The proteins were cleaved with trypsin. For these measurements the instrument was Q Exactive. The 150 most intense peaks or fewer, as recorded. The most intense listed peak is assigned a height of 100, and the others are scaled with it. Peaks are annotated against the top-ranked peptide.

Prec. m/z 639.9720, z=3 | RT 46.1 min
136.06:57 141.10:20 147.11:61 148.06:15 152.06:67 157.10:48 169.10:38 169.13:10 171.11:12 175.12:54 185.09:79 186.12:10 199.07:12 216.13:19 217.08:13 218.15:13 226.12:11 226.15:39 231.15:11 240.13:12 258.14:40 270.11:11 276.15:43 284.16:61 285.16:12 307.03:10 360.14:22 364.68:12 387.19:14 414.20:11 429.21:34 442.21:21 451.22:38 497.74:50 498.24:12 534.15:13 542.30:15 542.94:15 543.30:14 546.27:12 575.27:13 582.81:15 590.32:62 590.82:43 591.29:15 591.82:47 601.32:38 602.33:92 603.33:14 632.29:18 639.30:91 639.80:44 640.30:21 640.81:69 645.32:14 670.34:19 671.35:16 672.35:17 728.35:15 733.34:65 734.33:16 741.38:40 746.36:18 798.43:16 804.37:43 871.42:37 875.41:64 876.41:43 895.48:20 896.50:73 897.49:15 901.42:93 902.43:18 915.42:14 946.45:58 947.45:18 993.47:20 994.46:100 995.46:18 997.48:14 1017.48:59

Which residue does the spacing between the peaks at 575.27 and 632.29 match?
It works out to 57.02, which fits glycine (G) (residue mass 57.02).

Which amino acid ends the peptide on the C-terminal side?
E, that is, glutamate.

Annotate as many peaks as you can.
148.06 y1, 169.10 b2-NH3, 186.12 b2, 240.13 AAP internal, 360.14 y3, 364.68 b8-H2O^2, 414.20 PATGS internal, 429.21 b9-H2O^2, 442.21 y9-H2O^2, 451.22 y9^2, 542.30 PATGSK internal, 575.27 y5, 632.29 y6, 645.32 b7, 728.35 b8-H2O, 733.34 y7, 746.36 b8, 804.37 y8, 875.41 b9, 876.41 b9 isotope, 901.42 y9, 902.43 y9 isotope, 946.45 b10, 947.45 b10 isotope, 1017.48 b11

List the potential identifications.
1. KGEGTTATEAAPATGSKPDE: 99%

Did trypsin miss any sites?
1, after K1.

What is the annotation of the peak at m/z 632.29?
Ion: y6. m/z: 632.29. Corresponds to the last 6 residues (GSKPDE), charge 1+.